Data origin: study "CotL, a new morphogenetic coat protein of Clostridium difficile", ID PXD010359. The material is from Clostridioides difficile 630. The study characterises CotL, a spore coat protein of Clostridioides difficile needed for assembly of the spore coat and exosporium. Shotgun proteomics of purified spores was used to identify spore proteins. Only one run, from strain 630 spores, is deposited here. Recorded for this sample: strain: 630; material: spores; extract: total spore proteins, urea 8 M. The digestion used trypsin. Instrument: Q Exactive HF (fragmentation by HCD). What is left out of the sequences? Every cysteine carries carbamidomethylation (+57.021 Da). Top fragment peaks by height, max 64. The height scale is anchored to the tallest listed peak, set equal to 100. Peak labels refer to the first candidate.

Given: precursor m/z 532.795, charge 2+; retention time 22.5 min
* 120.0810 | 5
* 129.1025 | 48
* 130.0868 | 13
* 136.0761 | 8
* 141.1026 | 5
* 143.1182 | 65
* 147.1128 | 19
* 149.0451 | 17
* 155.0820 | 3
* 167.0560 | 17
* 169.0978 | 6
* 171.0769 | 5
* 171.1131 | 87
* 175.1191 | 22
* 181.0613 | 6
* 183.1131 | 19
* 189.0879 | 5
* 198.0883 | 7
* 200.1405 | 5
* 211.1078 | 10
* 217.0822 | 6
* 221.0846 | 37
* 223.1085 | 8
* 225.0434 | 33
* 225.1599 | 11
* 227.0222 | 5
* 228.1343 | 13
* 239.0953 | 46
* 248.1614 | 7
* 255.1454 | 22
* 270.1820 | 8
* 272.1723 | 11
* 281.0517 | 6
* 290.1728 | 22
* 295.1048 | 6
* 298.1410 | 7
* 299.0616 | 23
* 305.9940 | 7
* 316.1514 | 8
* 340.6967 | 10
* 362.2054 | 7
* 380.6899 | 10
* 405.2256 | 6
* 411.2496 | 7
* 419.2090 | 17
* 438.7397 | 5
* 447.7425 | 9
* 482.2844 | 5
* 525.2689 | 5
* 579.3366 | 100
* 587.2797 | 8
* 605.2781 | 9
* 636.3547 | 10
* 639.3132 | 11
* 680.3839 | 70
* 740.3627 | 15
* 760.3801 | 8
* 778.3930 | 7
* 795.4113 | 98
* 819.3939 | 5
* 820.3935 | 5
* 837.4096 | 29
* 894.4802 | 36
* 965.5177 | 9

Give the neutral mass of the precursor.
By the relation M = (m/z − 1.00728) × 2, M is 1063.575 Da.

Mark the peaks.
int PA-CO	141.1026
a(2)	143.1182
int PA	169.0978
b(2)	171.1131
y(1)	175.1191
int DT-CO	189.0879
int DT	217.0822
b(3)	270.1820
y(5)^2	290.1728
int VDT-H2O	298.1410
int VDT	316.1514
y(6)^2	340.6967
int PAHV	405.2256
y(3)	411.2496
y(8)-H2O^2	438.7397
y(8)^2	447.7425
y(4)	482.2844
y(5)	579.3366
y(6)	680.3839
y(7)-NH3	778.3930
y(7)	795.4113
y(8)	894.4802
y(9)	965.5177

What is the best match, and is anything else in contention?
VAVDTPAHVR (almost certain)